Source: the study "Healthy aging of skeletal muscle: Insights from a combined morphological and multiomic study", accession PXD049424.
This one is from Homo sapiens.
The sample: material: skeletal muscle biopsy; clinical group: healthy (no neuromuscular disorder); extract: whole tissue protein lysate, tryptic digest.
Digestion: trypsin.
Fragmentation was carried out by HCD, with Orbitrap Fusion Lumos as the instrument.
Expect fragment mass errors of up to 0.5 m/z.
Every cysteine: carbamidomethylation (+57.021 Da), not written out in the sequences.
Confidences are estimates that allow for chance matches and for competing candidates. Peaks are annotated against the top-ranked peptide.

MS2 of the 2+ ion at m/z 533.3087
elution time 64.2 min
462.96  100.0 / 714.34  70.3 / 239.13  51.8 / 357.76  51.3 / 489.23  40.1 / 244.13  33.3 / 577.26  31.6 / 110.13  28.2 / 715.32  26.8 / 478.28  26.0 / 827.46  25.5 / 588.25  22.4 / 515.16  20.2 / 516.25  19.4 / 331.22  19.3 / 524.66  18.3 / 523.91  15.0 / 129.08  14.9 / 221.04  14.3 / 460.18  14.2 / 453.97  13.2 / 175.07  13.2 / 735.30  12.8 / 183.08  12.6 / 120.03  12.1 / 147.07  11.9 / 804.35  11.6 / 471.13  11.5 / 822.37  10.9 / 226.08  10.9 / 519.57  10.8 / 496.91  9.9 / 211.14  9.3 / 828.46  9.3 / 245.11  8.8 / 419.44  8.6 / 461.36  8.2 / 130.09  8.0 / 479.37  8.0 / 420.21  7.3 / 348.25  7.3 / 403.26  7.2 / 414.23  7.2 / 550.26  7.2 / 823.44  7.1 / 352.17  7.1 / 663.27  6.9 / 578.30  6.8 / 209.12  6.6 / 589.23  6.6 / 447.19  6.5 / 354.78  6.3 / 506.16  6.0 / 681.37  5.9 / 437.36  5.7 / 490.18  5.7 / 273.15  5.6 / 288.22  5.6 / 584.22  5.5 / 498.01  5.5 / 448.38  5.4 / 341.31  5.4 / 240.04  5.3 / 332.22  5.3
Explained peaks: {"462.96": "y8²⁺", "714.34": "y6", "239.13": "b2", "357.76": "y6²⁺", "489.23": "b4", "244.13": "y2", "577.26": "y5", "110.13": "Imm-H", "715.32": "y6 isotope", "478.28": "y4", "827.46": "y7", "588.25": "b5", "331.22": "y3", "129.08": "y1-H2O", "221.04": "b2-H2O", "460.18": "y4-H2O or b8²⁺", "735.30": "b6", "120.03": "Imm-F", "147.07": "y1", "804.35": "b7-H2O", "471.13": "b4-H2O", "822.37": "b7", "226.08": "y2-H2O", "211.14": "a2", "828.46": "y7 isotope", "479.37": "y4 isotope", "414.23": "y7²⁺", "823.44": "b7 isotope", "352.17": "b3", "578.30": "y5 isotope", "589.23": "b5 isotope", "490.18": "b4 isotope"}
Suggested sequence: (fo)-IPLHVFSPK
Match confidence: 0.85
Other contenders: -
Modifications: formylation on the N-terminus; Molecular formula: C52H80N12O12; Calculated mass: 1064.6019 Da; Explained intensity: 72%; Backbone bonds with an ion: 8 of 8; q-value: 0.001; Measured neutral mass: 1064.603 Da; Stretches of unproven order: none